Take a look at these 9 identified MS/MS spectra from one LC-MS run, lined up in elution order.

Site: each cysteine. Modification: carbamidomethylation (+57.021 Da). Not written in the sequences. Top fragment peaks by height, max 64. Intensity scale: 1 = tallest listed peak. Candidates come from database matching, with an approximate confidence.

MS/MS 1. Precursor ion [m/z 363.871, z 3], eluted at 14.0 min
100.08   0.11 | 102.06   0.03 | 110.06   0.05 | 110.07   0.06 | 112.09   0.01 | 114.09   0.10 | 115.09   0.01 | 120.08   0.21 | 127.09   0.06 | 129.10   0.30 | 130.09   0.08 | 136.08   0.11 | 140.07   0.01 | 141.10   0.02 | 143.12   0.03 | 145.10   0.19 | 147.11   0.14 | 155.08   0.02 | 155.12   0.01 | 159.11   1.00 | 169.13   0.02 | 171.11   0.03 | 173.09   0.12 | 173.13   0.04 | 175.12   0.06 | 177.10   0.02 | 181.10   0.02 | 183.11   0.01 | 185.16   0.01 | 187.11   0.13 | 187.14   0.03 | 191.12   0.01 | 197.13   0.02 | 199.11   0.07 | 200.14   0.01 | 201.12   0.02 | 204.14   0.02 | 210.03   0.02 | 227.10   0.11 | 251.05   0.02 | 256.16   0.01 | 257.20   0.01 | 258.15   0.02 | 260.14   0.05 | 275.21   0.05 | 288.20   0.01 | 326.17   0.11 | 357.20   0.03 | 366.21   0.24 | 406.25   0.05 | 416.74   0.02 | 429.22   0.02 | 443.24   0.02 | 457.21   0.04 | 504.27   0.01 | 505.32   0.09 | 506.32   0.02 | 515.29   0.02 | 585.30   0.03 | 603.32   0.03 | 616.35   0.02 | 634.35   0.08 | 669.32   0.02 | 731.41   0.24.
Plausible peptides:
1. SVATPEVMKK	99%
Assignments: y1 at 147.11, y2 at 275.21, y3 at 406.25, y4 at 505.32, y5 at 634.35, y6 at 731.41, y6(2+) at 366.21, y7(2+) at 416.74, b2 at 187.11, b3 at 258.15, y1-H2O at 129.10, y1-NH3 at 130.09, y2-H2O at 257.20, y5-H2O at 616.35, y6-H2O(2+) at 357.20, y8-H2O(2+) at 443.24, a2 at 159.11, internal-VA-CO at 143.12, internal-AT-CO at 145.10, internal-AT-H2O at 155.08, internal-VA at 171.11, internal-AT at 173.09, internal-TP-H2O at 181.10, internal-TP at 199.11, internal-PE at 227.10, internal-MK at 260.14, internal-PEV at 326.17, internal-PEVM at 457.21, internal-PEVMK at 585.30, imm(E) at 102.06

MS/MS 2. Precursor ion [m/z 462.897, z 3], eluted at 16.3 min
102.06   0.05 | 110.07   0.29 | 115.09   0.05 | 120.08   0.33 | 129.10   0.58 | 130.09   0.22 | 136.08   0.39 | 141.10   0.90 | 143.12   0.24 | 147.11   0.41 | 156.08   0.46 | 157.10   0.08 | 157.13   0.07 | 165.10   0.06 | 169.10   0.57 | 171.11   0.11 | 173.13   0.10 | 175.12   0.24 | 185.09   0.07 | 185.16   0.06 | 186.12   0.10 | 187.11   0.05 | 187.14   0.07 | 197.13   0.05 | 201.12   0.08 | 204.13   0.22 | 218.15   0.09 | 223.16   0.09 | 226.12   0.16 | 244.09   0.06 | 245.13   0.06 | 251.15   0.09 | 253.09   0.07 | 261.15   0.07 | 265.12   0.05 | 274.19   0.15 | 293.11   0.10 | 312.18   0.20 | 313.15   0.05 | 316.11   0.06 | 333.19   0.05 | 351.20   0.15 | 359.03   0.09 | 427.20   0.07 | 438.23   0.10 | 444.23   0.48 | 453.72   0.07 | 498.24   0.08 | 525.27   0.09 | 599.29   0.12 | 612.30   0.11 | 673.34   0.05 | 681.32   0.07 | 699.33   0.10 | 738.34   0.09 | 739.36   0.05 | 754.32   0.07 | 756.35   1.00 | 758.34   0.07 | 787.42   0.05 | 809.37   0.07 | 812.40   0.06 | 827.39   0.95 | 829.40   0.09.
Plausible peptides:
1. NTM[Oxidation]LVNVTADHR	90%
Assignments: y1 at 175.12, y2 at 312.18, y3 at 427.20, y4 at 498.24, y5 at 599.29, y7 at 812.40, y6-NH3 at 681.32, imm(H) at 110.07

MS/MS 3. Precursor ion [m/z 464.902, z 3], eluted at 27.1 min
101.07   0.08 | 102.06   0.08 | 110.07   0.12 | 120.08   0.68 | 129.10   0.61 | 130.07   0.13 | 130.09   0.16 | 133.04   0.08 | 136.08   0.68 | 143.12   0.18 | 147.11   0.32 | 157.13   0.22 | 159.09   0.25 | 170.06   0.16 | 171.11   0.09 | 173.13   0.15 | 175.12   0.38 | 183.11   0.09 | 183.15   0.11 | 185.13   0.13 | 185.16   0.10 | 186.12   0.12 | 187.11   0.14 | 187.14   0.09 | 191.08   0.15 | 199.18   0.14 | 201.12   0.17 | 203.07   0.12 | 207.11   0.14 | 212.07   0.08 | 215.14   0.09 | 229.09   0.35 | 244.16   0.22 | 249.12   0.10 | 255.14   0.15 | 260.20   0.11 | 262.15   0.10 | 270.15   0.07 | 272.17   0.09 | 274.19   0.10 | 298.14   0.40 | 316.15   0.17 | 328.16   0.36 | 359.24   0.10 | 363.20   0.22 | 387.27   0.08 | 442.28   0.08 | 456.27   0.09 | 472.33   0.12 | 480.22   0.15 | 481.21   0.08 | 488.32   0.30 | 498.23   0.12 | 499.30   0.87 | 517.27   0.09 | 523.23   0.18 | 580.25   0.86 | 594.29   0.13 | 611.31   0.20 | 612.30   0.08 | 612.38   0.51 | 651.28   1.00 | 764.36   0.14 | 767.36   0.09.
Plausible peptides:
1. NNVTSIIAGCTSR	99%
Assignments: y1 at 175.12, y2 at 262.15, y3 at 363.20, y4 at 523.23, y5 at 580.25, y6 at 651.28, y7 at 764.36, b2 at 229.09, b3 at 328.16, b2-NH3 at 212.07, b5-H2O at 498.23, b6-H2O at 611.31, b6-NH3 at 612.30, imm(C(cam)) at 133.04

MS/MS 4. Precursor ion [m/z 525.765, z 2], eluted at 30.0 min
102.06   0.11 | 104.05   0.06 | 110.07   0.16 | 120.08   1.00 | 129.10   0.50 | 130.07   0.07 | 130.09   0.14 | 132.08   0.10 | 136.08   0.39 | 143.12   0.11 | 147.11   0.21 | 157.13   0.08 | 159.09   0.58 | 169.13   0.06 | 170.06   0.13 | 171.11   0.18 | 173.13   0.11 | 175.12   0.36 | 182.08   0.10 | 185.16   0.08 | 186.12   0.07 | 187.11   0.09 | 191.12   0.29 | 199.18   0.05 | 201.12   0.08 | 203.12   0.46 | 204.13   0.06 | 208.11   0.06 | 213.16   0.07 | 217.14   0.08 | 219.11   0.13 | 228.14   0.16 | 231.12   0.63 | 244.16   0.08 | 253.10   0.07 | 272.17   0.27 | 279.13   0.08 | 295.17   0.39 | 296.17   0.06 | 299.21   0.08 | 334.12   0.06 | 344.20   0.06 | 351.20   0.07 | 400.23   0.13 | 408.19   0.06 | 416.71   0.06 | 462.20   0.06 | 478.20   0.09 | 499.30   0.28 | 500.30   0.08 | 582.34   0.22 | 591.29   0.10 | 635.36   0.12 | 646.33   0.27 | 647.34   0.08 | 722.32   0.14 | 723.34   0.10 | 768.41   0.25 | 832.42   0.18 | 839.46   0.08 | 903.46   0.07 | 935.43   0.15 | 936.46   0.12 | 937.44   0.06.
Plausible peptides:
1. FAWM[Oxidation]VQPR	99%
Assignments: y1 at 175.12, y2 at 272.17, y3 at 400.23, y4 at 499.30, y5 at 646.33, y6 at 832.42, y6(2+) at 416.71, y7 at 903.46, b2 at 219.11, y5-CH4SO at 582.34, y6-NH3(2+) at 408.19, y7-CH4SO at 839.46, a2 at 191.12, imm(M) at 104.05, imm(F) at 120.08, imm(W) at 159.09

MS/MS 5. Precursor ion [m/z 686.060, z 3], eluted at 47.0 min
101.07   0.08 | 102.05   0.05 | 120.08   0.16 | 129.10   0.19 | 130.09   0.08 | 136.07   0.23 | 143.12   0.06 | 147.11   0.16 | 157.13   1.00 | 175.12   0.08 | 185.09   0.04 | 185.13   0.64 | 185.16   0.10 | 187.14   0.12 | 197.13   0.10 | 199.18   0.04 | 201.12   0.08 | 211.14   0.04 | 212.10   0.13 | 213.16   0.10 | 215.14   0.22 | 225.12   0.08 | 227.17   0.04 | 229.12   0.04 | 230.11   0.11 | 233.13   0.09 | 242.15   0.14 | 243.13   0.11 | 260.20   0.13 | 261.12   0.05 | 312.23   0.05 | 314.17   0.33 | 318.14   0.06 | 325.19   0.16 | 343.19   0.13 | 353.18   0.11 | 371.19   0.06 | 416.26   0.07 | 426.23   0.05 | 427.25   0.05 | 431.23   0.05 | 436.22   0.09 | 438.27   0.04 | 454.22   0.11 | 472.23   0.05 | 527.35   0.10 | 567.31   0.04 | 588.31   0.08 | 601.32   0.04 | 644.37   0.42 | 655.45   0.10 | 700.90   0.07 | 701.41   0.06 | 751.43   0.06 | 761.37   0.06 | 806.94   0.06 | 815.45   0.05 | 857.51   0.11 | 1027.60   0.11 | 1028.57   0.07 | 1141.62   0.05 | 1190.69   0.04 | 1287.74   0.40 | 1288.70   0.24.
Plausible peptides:
1. AIELQTLPYGLSDKPAVLK	99%
Assignments: y1 at 147.11, y2 at 260.20, y5 at 527.35, y6 at 655.45, y8 at 857.51, y10 at 1027.60, y11 at 1190.69, y12 at 1287.74, y12(2+) at 644.37, y13(2+) at 700.90, y14(2+) at 751.43, b2 at 185.13, b3 at 314.17, b4 at 427.25, y1-H2O at 129.10, y1-NH3 at 130.09, y15-NH3(2+) at 806.94, a2 at 157.13, internal-VL-CO at 185.16, internal-TL-CO at 187.14, internal-TL-H2O at 197.13, internal-LS at 201.12, internal-LP at 211.14, internal-QT-H2O at 212.10, internal-VL at 213.16, internal-TL at 215.14, internal-IE-H2O at 225.12, internal-QT at 230.11, internal-PY-CO at 233.13, internal-LQ at 242.15, internal-IE at 243.13, internal-PY at 261.12, internal-PYG at 318.14, internal-LQT-H2O at 325.19, internal-LQT at 343.19, internal-ELQ-H2O at 353.18, internal-ELQ at 371.19, internal-LPYG at 431.23, imm(Q) at 101.07, imm(E) at 102.05, imm(Y) at 136.07

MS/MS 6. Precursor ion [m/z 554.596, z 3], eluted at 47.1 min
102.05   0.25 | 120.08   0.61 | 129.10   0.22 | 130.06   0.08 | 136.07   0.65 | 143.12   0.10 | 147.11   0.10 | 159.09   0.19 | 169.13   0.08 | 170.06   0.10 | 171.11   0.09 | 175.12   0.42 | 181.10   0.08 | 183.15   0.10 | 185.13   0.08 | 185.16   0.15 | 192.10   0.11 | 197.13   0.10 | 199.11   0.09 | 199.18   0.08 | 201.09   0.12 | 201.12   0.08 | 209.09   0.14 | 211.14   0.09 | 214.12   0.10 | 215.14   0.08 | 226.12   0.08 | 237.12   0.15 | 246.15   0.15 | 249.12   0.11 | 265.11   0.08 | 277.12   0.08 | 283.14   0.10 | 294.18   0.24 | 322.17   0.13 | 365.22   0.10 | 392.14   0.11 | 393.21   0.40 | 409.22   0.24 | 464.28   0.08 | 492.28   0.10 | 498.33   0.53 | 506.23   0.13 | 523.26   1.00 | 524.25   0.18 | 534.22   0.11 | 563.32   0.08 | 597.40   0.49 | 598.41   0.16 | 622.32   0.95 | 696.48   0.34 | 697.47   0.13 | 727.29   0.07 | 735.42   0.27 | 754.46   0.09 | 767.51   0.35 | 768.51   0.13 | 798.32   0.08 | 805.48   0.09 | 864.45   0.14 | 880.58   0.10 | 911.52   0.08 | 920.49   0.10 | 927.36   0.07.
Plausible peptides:
1. YTFEDAAEIVNYAR	99%
Assignments: y1 at 175.12, y2 at 246.15, y3 at 409.22, y4 at 523.26, y5 at 622.32, y6 at 735.42, y7 at 864.45, b2 at 265.11, b6 at 727.29, b7 at 798.32, b8 at 927.36, y4-NH3 at 506.23, a2 at 237.12, internal-AE at 201.09, internal-VN at 214.12, internal-TF at 249.12, internal-FE at 277.12, internal-FED at 392.14, imm(E) at 102.05, imm(F) at 120.08, imm(Y) at 136.07

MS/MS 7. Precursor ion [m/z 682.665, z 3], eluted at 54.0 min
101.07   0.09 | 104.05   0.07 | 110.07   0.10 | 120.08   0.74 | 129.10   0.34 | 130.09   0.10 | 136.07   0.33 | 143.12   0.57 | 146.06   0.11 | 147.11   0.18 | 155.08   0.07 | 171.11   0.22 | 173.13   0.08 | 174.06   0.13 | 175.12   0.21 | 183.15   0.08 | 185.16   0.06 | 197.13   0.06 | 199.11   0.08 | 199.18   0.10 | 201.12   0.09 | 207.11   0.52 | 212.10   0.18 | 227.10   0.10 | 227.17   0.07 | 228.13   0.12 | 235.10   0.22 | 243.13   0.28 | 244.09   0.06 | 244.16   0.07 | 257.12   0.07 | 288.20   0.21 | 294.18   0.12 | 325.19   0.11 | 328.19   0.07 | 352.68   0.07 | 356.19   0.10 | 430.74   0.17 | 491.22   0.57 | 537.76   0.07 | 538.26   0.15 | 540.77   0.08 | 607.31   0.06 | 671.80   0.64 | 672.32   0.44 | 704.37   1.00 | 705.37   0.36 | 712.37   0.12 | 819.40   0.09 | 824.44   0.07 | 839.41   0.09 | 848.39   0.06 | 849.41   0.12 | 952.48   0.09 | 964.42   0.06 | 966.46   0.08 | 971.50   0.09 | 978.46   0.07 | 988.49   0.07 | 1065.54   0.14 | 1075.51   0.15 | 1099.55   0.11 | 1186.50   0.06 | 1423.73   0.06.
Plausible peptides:
1. RRGDFFSDVFDPFSPTR	90%
Assignments: y1 at 175.12, y5 at 607.31, y6 at 704.37, y6(2+) at 352.68, y7 at 819.40, y8 at 966.46, y9 at 1065.54, b4(2+) at 243.13, b8(2+) at 491.22, b9(2+) at 540.77, b11(2+) at 671.80, y3-NH3 at 356.19, b7-NH3 at 849.41, b8-NH3 at 964.42, imm(F) at 120.08

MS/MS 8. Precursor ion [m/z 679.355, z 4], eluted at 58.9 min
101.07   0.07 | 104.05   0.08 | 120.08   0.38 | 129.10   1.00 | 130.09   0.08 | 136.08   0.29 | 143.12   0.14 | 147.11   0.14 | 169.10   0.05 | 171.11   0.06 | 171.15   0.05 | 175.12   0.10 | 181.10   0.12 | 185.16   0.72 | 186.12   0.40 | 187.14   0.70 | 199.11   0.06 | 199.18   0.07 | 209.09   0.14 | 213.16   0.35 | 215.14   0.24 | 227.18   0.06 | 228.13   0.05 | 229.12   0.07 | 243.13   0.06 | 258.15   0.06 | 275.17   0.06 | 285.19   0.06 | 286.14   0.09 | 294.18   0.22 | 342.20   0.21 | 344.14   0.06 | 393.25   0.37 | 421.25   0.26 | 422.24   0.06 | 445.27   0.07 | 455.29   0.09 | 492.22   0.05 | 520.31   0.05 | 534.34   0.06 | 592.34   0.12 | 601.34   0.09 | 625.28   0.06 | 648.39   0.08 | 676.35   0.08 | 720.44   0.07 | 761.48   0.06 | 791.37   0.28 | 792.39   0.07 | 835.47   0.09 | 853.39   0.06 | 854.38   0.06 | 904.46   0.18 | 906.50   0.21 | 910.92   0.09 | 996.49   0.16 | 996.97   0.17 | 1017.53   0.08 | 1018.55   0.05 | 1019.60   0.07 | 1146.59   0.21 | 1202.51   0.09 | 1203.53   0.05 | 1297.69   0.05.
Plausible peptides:
1. EPLVVGKPSTFMMDYLADKFGIQK	90%
Assignments: y1 at 147.11, y2 at 275.17, y4 at 445.27, y5 at 592.34, y6 at 720.44, y7 at 835.47, y8 at 906.50, y9 at 1019.60, y11 at 1297.69, y15(2+) at 904.46, y17(2+) at 996.49, y1-H2O at 129.10, y1-NH3 at 130.09, y2-NH3 at 258.15, b2-H2O at 209.09, b4-H2O at 421.25, b5-H2O at 520.31, a2 at 199.11, internal-VGK at 285.19, internal-PST at 286.14, imm(Q) at 101.07, imm(M) at 104.05, imm(F) at 120.08, imm(Y) at 136.08

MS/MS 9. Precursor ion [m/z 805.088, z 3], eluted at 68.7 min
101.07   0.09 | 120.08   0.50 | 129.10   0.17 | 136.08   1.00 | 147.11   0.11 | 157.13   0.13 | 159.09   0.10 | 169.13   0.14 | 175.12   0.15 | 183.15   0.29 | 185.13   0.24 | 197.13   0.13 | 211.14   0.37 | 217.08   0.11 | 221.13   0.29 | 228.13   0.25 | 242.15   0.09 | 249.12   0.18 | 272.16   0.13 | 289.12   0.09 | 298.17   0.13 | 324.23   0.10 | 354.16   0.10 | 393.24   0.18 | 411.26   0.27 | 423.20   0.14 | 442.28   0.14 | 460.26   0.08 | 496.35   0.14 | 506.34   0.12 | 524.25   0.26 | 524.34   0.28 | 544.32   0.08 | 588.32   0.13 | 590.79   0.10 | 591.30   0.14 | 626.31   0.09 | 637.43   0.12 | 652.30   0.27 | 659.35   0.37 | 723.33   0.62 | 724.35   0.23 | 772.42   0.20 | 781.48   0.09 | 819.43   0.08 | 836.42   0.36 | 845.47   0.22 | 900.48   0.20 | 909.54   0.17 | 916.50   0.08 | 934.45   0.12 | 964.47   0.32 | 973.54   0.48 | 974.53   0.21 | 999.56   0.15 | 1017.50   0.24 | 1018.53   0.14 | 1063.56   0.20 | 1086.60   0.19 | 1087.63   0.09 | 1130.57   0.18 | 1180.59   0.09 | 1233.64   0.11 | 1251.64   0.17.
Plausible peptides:
1. LASYGVESPIYAVVQLAQTTM[Oxidation]R	99%
Assignments: y1 at 175.12, y3 at 423.20, y4 at 524.25, y5 at 652.30, y6 at 723.33, y7 at 836.42, y8 at 964.47, y9 at 1063.56, y11 at 1233.64, b2 at 185.13, b3 at 272.16, b6 at 591.30, b10 at 1017.50, b11 at 1180.59, b12 at 1251.64, y6-CH4SO at 659.35, y7-CH4SO at 772.42, y8-CH4SO at 900.48, a2 at 157.13, internal-SPI at 298.17, imm(Q) at 101.07, imm(Y) at 136.08
Probably mixed in: LPLSLIGAPLEM[Oxidation]VLK (2+, m/z 805.48): y1 at 147.11, b2 at 211.14, b3 at 324.23, b5 at 524.34, b6 at 637.43, y7 at 845.47, y8 at 916.50

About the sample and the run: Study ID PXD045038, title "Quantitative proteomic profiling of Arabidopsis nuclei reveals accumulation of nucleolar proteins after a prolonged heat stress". Species: Arabidopsis thaliana. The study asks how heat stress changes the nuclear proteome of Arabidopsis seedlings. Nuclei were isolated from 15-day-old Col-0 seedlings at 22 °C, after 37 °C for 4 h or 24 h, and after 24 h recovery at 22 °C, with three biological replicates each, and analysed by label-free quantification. Percoll-gradient nuclei isolation from seedlings; nuclear proteins stacked in SDS-PAGE gel, in-gel trypsin digestion; nanoAcquity nanoLC coupled to Q Exactive Plus, data-dependent acquisition, label-free XIC quantification (Proline). Sample conditions: strain: Col-0; material: seedling nuclei; time: 15-day-old seedlings; medium: MS medium with 1% sucrose; extract: nuclear protein extract. Proteolysis was carried out with trypsin. The instrument used was Q Exactive Plus.